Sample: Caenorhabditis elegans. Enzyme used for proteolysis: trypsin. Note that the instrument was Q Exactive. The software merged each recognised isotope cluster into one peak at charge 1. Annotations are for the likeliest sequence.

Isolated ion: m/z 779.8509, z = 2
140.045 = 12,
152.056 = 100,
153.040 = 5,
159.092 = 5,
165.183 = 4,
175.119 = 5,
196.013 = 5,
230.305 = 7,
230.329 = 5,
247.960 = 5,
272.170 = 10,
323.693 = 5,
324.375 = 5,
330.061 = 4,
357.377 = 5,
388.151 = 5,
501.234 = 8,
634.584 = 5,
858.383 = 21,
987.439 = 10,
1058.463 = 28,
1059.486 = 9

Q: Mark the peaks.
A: y(1) +R 175.12, y(2) +P 272.17, y(7) 858.38, y(8) +E 987.44, y(9) +A 1058.46, b(3) +[Gln->pyro-Glu]-QFE 388.15, b(4) +I 501.23

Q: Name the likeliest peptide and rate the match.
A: {"[Gln->pyro-Glu]-QFEIAEC[Carbamidomethyl]THSTPR": 0.99}

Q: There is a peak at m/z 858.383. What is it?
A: The identity of the m/z 858.383 peak is y(7): the last 7 residues (CTHSTPR), charge 1+.

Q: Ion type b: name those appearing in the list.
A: b3 and b4.